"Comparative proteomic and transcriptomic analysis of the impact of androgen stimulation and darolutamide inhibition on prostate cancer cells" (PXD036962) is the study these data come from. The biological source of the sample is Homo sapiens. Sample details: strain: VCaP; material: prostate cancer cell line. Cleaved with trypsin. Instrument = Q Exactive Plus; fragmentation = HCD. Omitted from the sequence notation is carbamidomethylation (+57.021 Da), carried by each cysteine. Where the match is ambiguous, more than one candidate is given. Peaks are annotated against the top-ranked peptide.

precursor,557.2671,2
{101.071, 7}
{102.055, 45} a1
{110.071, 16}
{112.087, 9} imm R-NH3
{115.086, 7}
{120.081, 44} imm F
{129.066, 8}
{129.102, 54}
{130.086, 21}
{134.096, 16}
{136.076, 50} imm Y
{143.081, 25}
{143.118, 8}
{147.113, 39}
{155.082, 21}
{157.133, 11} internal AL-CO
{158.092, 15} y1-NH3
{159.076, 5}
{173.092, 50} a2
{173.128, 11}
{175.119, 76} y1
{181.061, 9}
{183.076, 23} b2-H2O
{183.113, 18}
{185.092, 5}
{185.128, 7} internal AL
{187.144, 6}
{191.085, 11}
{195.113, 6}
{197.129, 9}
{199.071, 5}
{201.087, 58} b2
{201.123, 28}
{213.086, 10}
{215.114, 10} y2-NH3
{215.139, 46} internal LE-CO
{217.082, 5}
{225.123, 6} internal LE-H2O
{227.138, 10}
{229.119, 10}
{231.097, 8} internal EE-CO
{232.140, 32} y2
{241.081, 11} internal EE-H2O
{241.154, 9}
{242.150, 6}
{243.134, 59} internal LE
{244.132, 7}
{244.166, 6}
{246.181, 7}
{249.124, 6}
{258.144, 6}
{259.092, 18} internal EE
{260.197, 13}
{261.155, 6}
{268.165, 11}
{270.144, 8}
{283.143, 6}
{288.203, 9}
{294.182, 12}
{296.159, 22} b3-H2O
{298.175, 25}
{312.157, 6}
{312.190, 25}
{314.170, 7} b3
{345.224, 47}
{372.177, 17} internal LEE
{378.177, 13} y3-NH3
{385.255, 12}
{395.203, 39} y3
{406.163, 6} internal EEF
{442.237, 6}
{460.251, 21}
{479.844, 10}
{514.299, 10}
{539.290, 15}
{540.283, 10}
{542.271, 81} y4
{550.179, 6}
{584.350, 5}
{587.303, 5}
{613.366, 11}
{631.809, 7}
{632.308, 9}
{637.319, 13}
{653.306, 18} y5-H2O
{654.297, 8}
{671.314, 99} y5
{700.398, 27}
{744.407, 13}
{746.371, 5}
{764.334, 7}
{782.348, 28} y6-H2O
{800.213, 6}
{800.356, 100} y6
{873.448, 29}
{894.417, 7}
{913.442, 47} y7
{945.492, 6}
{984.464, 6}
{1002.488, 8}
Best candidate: EALEEFYGR, 0.99
Molecular formula: C50H72N12O17 | Theoretical neutral mass: 1112.5138 Da | Precursor mass error: +5.2 ppm | Share of listed intensity explained: 56% | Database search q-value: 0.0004 | Protein match: Diphthine methyl ester synthase (DPH5, Q9H2P9) | Position in protein: 43-51 | Species: Homo sapiens | Measured neutral mass: 1112.520 Da | Stretches of unproven order: E1-A2